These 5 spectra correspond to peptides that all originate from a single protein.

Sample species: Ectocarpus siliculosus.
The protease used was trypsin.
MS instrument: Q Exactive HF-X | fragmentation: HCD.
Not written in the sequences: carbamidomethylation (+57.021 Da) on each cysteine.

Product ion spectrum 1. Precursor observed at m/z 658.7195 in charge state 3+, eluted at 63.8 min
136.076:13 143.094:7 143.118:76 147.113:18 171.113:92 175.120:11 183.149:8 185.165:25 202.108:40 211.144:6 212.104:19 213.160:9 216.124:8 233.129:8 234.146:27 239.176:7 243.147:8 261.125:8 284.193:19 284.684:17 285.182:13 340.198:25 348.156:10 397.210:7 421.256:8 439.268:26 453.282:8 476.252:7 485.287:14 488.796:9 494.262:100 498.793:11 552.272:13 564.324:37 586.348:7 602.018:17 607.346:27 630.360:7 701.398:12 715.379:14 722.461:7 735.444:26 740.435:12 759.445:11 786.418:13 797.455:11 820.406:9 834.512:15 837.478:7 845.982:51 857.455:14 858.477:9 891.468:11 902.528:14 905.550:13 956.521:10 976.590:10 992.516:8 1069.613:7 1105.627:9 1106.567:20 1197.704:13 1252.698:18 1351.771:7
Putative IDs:
1. AVLPNKVFEAAVKIPYSK, firm
Matched peaks: immonium Y 136.076 | a2 143.118 | y1 147.113 | b2 171.113 | LP-CO internal 183.149 | VL-CO internal 185.165 | LP internal 211.144 | PN internal 212.104 | VL internal 213.160 | PY-CO internal 233.129 | y2 234.146 | NK internal 243.147 | PY internal 261.125 | PNK internal 340.198 | FEA internal 348.156 | y3 397.210 | PNKV internal 439.268 | y8 2+ 453.282 | y4-H2O 476.252 | y9 2+ 488.796 | y4 494.262 | y15 3+ 564.324 | y16 3+ 602.018 | y5 607.346 | PNKVFE internal 715.379 | b7 722.461 | y6 735.444 | y13 2+ 740.435 | y14 2+ 797.455 | y7 834.512 | y15-NH3 2+ 837.478 | y15 2+ 845.982 | y16 2+ 902.528 | y8 905.550 | y9 976.590 | b10 1069.613 | y10 1105.627 | y11 1252.698 | y12 1351.771

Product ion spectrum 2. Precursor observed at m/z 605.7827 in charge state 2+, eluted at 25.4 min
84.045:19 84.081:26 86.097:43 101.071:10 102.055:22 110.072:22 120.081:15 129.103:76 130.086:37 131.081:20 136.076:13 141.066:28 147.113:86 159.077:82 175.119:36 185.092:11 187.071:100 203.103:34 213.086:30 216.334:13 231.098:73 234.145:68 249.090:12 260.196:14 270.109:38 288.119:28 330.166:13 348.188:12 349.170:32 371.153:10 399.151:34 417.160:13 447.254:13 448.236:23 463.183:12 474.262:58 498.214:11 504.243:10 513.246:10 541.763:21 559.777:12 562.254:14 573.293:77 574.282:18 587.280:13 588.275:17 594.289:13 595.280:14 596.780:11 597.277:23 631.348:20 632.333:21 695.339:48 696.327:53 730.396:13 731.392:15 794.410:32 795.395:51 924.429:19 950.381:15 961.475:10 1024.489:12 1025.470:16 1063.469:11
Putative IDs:
1. GETEVTM[Oxidation]VNSK, firm
Matched peaks: immonium E-H2O 84.045 | immonium K-NH3 84.081 | immonium E 102.055 | y1-H2O 129.103 | y1-NH3 130.086 | y1 147.113 | a2 159.077 | b2 187.071 | y2 234.145 | b3-H2O 270.109 | b3 288.119 | TEV internal 330.166 | y3 348.188 | b4-H2O 399.151 | b4 417.160 | y4 447.254 | b5-H2O 498.214 | y9-NH3 2+ 504.243 | y5 594.289 | parent-H2O 2+ 596.780 | parent-NH3 2+ 597.277 | y6 695.339 | y7 794.410 | y9 1024.489

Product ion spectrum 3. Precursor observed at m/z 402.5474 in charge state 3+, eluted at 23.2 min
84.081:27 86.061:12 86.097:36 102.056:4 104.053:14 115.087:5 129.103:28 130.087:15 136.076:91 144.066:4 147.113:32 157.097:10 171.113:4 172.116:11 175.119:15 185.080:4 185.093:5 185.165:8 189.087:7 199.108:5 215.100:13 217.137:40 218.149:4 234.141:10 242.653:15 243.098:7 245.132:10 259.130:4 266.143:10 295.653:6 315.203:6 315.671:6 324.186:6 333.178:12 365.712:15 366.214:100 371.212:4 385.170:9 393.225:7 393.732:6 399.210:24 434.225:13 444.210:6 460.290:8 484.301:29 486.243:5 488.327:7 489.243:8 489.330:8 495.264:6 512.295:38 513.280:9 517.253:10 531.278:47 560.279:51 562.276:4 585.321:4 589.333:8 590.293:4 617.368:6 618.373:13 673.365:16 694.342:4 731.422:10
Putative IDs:
1. GRGQIYPTGEK, firm
Matched peaks: immonium K-NH3 84.081 | immonium L/I 86.097 | immonium E 102.056 | y1-H2O 129.103 | y1-NH3 130.087 | immonium Y 136.076 | y1 147.113 | y2-NH3 259.130 | y5 2+ 266.143 | y3 333.178 | PTGE internal 385.170 | b4 399.210 | y4 434.225 | a5 484.301 | b5-NH3 495.264 | b5 512.295 | y5 531.278 | y6 694.342

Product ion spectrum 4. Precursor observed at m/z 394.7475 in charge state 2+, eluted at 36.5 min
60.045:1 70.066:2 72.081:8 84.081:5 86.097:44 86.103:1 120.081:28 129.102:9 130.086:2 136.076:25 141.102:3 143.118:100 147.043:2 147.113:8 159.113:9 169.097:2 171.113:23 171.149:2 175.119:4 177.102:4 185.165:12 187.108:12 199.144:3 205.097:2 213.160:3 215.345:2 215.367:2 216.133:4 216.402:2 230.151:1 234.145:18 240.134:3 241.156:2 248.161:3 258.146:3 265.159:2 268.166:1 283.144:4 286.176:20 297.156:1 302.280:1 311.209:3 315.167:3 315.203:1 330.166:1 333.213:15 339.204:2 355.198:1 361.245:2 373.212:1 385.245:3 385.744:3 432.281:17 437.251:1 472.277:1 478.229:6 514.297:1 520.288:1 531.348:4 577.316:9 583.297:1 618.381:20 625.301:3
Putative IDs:
1. GLSVVVSK, firm
Matched peaks: immonium S 60.045 | immonium V 72.081 | immonium K-NH3 84.081 | immonium L/I 86.097 | y1-H2O 129.102 | y1-NH3 130.086 | a2 143.118 | y1 147.113 | SV-CO internal 159.113 | SV-H2O internal 169.097 | b2 171.113 | VV-CO internal 171.149 | SV internal 187.108 | VV internal 199.144 | y2-H2O 216.133 | a3 230.151 | y2 234.145 | b3-H2O 240.134 | b3 258.146 | SVV-H2O internal 268.166 | SVV internal 286.176 | y3-H2O 315.203 | y3 333.213 | b4-H2O 339.204 | SVVV internal 385.245 | parent-H2O 2+ 385.744 | y4 432.281 | y5 531.348 | y6 618.381

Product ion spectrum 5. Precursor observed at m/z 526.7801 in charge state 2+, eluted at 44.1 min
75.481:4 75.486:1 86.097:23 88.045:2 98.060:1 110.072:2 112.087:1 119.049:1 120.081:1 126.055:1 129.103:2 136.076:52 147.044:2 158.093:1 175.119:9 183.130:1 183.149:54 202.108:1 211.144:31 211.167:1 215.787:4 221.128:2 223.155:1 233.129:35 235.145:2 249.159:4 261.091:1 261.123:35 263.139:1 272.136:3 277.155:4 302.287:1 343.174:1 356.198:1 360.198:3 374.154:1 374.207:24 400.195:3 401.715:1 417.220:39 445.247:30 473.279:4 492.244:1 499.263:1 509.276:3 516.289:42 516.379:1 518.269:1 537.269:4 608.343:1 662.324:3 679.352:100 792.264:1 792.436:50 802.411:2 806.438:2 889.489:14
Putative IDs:
1. YPIYVGANR, firm
Matched peaks: immonium L/I 86.097 | immonium R-NH3 112.087 | immonium Y 136.076 | y1-NH3 158.093 | y1 175.119 | PI-CO internal 183.149 | PI internal 211.144 | a2 233.129 | YV-CO internal 235.145 | IY-CO internal 249.159 | b2 261.123 | YV internal 263.139 | y2-NH3 272.136 | IY internal 277.155 | y3-NH3 343.174 | b3-H2O 356.198 | y3 360.198 | b3 374.207 | y4-NH3 400.195 | y4 417.220 | y8 2+ 445.247 | PIYV internal 473.279 | y5-NH3 499.263 | a4 509.276 | y5 516.289 | parent-NH3 2+ 518.269 | b4 537.269 | y6-NH3 662.324 | y6 679.352 | y7 792.436 | y8 889.489

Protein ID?
Cytochrome f (petA, D1J7B1).

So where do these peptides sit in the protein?
AVLPNKVFEAAVKIPYSK (69-86), YPIYVGANR (177-185), GRGQIYPTGEK (186-196), GETEVTMVNSK (219-229), GLSVVVSK (240-247).

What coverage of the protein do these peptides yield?
They cover 18% of the protein, 57 of its 315 residues.